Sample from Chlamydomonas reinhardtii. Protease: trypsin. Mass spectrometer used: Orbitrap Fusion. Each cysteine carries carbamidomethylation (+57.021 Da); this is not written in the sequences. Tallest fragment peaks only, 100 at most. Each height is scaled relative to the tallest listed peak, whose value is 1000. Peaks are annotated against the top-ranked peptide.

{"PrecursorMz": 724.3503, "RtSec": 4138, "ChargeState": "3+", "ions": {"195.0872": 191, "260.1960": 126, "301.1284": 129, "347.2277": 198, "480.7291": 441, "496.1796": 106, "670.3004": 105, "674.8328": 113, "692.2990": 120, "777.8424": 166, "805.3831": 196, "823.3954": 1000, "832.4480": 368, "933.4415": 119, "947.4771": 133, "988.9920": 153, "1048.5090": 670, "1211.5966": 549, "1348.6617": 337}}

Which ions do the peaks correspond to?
[(195.0872, "b2"), (260.1960, "y2"), (301.1284, "internal-HY"), (347.2277, "y3"), (480.7291, "b9^2"), (496.1796, "b5"), (670.3004, "b12^2"), (674.8328, "y13^2"), (692.2990, "b7-H2O"), (777.8424, "b15^2"), (805.3831, "b8-H2O"), (823.3954, "b8"), (832.4480, "y9"), (947.4771, "y10"), (988.9920, "y19^2"), (1048.5090, "y11"), (1211.5966, "y12"), (1348.6617, "y13")]

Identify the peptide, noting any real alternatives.
HGEGDLTLHYTDGTGAAQSLK
ID confidence: 99%

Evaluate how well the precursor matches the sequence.
The m/z calculates to 724.3503, so the error is 0.0 ppm.